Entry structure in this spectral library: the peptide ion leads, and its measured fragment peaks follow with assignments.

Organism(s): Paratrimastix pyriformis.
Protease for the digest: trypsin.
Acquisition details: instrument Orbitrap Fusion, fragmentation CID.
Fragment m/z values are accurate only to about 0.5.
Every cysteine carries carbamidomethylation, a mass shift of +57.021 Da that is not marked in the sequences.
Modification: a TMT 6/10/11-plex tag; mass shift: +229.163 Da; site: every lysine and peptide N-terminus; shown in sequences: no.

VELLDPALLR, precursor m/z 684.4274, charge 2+
230.27   1
329.35   2 <b1>
376.34   1
458.29   4 <b2>
552.31   2
568.67   2
569.34   94 <y5>
570.28   6 <y5 iso1>
571.38   6
618.28   2
619.30   2
625.93   2
672.79   4
675.51   1
729.45   1
749.24   1
750.19   1
797.59   1
798.44   1
799.59   100 <b5>
910.75   2 <y8>
967.62   1 <b7>
1039.60   2 <y9>
1080.70   1 <b8>
1193.75   1 <b9>
1212.80   2
Estimated confidence: 99%

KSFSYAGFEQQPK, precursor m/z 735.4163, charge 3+
230.26   3
376.40   9 <y1>
454.89   6 <b4++>
473.37   79 <y2>
474.41   16 <y2 iso1>
522.52   7
536.64   13 <b5++>
571.97   20 <b6++>
583.35   4 <y3-H2O>
584.36   10 <y3-NH3>
600.73   39 <b7++>
660.22   16
673.67   12 <b8++>
674.28   17
704.05   4
711.42   3 <y4-H2O>
712.35   10 <y4-NH3>
713.38   5 <y4-NH3 iso1>
714.38   4
724.20   6
725.17   3
726.83   4
729.71   11
747.27   7
788.71   5
802.20   12
802.99   32
811.32   18
844.99   4
852.84   10
858.46   16 <y5>
866.78   100 <b11++>
868.58   3
1005.96   3
1017.28   4
1025.30   19
1026.38   5
1062.58   4 <y7>
1063.67   4 <y7 iso1>
1142.70   4 <b6>
Estimated confidence: 99%

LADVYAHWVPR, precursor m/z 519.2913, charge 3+
175.20   4 <y1>
209.23   4
235.29   4
255.28   4
263.18   3
272.32   14 <y2>
324.22   3
347.88   59 <y5++>
371.34   31 <y3>
372.39   4 <y3 iso1>
383.38   26 <y6++>
396.36   3
414.50   3 <b2>
431.68   3 <b6++>
464.99   14 <y7++>
471.24   5
486.42   14
499.68   3
500.43   42 <b7++>
505.48   5
529.36   60 <b3>
530.42   5 <b3 iso1>
557.33   100 <y4>
558.45   15 <y4 iso1>
579.31   5
593.42   22 <b8++>
628.34   36 <b4>
629.48   7 <b4 iso1>
642.95   14 <b9++>
657.34   4
694.33   36 <y5>
695.50   7 <y5 iso1>
701.07   4
756.38   4
765.42   18 <y6>
766.61   4 <y6 iso1>
791.41   24 <b5>
792.56   4 <b5 iso1>
861.71   4
862.76   60
Estimated confidence: 99%

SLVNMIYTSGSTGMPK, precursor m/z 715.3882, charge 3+
376.28   3 <y1>
472.59   11
473.36   100 <y2>
474.36   8 <y2 iso1>
525.78   5
529.41   3 <b3>
562.39   4
567.19   3
576.33   10 <b8++>
598.25   6
601.92   3
604.36   13 <y3>
610.86   9 <b9-H2O++>
622.08   4
639.41   12 <b10-H2O++>
643.59   3
661.36   26 <y4>
683.31   8
691.94   10 <b11++>
703.47   53
706.44   3
733.44   15 <b12-H2O++>
742.53   3
748.38   6
752.92   4
754.18   3
762.01   90 <b13-H2O++>
770.97   22 <b13++>
774.32   4 <b5>
785.39   6
813.31   3
818.52   7
827.43   9 <b14-H2O++>
835.72   4
836.53   67 <b14++>
887.55   16 <b6>
888.58   3 <b6 iso1>
973.93   4
1050.61   6 <b7>
1151.68   3 <b8>
Estimated confidence: 99%